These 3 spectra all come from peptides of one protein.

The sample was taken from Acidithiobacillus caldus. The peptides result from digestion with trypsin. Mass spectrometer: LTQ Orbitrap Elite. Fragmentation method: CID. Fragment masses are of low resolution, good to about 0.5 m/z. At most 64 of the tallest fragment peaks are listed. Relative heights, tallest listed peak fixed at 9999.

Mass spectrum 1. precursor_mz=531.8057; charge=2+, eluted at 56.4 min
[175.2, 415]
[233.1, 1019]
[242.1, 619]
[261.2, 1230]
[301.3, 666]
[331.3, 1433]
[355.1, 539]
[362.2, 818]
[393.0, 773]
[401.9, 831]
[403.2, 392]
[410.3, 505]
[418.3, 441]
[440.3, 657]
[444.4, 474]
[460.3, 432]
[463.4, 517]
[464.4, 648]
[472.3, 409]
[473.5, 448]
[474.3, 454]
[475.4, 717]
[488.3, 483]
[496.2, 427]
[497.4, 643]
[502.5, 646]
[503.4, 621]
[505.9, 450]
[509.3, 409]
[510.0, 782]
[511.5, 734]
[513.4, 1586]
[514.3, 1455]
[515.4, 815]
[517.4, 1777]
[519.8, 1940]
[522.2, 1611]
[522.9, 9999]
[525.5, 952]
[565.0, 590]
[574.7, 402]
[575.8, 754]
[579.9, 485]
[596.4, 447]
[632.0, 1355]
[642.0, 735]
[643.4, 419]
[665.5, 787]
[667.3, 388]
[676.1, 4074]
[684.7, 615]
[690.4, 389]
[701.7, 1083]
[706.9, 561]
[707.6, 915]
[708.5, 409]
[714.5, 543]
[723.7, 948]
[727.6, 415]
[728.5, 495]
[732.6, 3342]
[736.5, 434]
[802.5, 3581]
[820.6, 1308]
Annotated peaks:
| m/z | ion |
|---|---|
| 331.3 | y3 |
| 444.4 | y4 |
| 515.4 | y5 |
| 802.5 | y7 |
| 401.9 | y7²⁺ |
| 261.2 | b2 |
| 362.2 | b3 |
| 732.6 | b6 |
| 497.4 | y5-H2O |
| 714.5 | b6-H2O |
| 233.1 | a2 |
| 522.9 | precursor-H2O²⁺ |
Rank 1: FLTWAISPK, probability 99%

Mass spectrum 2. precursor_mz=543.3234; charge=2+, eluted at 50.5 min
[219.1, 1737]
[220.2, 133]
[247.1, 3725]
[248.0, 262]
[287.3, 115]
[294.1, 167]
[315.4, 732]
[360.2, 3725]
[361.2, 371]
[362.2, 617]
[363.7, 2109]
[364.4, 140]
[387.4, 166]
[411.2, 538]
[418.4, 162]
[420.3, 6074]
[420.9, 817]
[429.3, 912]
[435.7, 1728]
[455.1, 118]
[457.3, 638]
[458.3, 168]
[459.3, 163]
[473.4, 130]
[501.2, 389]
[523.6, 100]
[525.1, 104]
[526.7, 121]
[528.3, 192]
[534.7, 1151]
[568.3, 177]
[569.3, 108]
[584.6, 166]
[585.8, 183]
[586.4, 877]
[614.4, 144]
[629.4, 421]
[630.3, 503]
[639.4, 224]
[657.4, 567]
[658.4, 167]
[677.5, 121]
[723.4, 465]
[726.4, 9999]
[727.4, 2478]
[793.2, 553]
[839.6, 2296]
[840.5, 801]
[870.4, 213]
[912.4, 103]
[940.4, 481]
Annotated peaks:
| m/z | ion |
|---|---|
| 429.3 | y4 |
| 315.4 | y6²⁺ |
| 726.4 | y7 |
| 363.7 | y7²⁺ |
| 839.6 | y8 |
| 420.3 | y8²⁺ |
| 247.1 | b2 |
| 360.2 | b3 |
| 457.3 | b4 |
| 657.4 | b6 |
| 639.4 | b6-H2O |
| 219.1 | a2 |
| 361.2 | b3+i |
| 458.3 | b4+i |
| 658.4 | b6+i |
| 727.4 | y7+i |
| 840.5 | y8+i |
Rank 1: FVLPTVPNAK, probability 99%

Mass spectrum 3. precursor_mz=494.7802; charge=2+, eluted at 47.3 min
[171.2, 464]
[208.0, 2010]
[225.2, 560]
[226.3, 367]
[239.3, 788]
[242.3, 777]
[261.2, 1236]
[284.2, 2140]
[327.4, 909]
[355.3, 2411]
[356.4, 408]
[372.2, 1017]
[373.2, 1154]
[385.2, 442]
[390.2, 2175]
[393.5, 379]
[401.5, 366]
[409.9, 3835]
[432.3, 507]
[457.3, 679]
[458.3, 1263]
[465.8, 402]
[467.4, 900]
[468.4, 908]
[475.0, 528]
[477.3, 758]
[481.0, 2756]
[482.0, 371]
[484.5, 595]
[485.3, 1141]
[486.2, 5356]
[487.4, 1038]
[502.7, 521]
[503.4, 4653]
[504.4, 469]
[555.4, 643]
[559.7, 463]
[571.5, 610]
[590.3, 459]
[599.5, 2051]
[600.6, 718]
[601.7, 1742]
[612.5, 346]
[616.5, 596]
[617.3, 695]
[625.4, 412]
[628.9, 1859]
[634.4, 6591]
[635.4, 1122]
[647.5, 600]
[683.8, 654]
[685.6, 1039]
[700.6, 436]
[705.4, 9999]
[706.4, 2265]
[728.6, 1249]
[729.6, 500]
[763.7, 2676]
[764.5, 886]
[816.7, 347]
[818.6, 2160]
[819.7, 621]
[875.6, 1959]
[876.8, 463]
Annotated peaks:
| m/z | ion |
|---|---|
| 261.2 | y2 |
| 390.2 | y3 |
| 503.4 | y4 |
| 634.4 | y5 |
| 705.4 | y6 |
| 818.6 | y7 |
| 409.9 | y7²⁺ |
| 875.6 | y8 |
| 171.2 | b2 |
| 284.2 | b3 |
| 355.3 | b4 |
| 599.5 | b6 |
| 728.6 | b7 |
| 372.2 | y3-H2O |
| 373.2 | y3-NH3 |
| 616.5 | y5-H2O |
| 617.3 | y5-NH3 |
| 468.4 | b5-H2O |
| 486.2 | precursor-H2O²⁺ |
| 356.4 | b4+i |
| 504.4 | y4+i |
| 600.6 | b6+i |
| 635.4 | y5+i |
| 706.4 | y6+i |
| 729.6 | b7+i |
| 819.7 | y7+i |
Rank 1: LGIAMLENK, probability 99%

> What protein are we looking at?
Phosphate-binding protein PstS (BAE27_10160, A0A1E7YL86).

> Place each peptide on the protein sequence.
LGIAMLENK (248-256), FVLPTVPNAK (260-269), FLTWAISPK (322-330).

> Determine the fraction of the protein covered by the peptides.
In residues: 28 of 362, or 8%.